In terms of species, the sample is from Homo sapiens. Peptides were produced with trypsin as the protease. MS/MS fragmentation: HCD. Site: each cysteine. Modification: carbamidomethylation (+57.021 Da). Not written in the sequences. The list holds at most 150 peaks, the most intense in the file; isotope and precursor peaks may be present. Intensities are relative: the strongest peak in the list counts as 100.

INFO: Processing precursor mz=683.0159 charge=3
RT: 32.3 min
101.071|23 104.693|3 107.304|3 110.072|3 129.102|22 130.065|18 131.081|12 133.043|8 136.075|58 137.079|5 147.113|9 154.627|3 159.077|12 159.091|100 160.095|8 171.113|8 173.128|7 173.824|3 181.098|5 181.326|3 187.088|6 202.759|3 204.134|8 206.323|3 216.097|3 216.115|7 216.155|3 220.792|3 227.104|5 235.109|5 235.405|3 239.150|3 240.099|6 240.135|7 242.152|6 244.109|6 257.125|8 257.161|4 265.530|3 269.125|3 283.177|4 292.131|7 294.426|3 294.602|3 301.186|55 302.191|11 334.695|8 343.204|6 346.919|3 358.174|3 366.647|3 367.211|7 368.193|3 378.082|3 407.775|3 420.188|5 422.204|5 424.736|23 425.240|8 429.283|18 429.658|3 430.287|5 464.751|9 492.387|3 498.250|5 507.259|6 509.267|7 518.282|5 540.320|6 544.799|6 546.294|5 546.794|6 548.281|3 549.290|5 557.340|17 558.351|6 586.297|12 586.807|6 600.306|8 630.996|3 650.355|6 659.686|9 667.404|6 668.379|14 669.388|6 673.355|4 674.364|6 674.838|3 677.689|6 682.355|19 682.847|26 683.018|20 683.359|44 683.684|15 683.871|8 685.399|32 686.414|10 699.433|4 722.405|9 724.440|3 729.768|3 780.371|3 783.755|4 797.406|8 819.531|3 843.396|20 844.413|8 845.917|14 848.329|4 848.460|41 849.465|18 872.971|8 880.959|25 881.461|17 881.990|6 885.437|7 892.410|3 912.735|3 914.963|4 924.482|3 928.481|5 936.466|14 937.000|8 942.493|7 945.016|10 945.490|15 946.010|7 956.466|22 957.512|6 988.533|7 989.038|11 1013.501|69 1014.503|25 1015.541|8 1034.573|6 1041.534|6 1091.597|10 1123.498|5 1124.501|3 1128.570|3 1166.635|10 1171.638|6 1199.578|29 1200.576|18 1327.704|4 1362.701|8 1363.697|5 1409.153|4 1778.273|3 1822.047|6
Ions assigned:
147.113: y1+ +K
204.134: y2+ +G
301.186: y3+ +P
429.283: y4+ +K
557.340: y5+ +Q
685.399: y6+ +Q
343.204: y6++
848.460: y7+ +Y
424.736: y7++
546.294: y9++ +GW
880.959: y15++
159.077: b2+ +AS
843.396: b8+
422.204: b8++
1013.501: b10+ +LG
507.259: b10++
1199.578: b11+ +W
129.102: y1-H2O+
283.177: y3-H2O+
540.320: y5-NH3+
668.379: y6-NH3+
334.695: y6-NH3++
509.267: y8-NH3++
936.466: y16-NH3++
269.125: b3-H2O+
498.250: b10-H2O++
131.081: a2+
683.018: p+++
171.113: int GI
216.097: int SQ
216.115: int GW-CO
244.109: int GW
257.125: int QQ
257.161: int QK
292.131: int YQ
420.188: int YQQ
548.281: int YQQK
101.071: imm. Q
136.075: imm. Y
159.091: imm. W
137.079: imm. Y 13C
160.095: imm. W 13C
302.191: y3+ 13C
425.240: y7++ 13C
430.287: y4+ 13C
546.794: y9++ 13C
669.388: y6-NH3+ 13C
683.359: p+++ 13C
849.465: y7+ 13C
881.461: y15++ 13C
1014.503: b10+ 13C
1200.576: b11+ 13C
Matches:
1. ASQGIRN[Deamidated]DLGWYQQKPGK	almost certain
Mods: deamidation on N7
Elemental formula: C90H139N27O28
Theoretical neutral mass: 2046.0283 Da
Precursor mass error: -1.2 ppm
Matched intensity: 59%
Backbone bonds with an ion: 12 of 17
Order taken from the database: A1-S2, G4-D8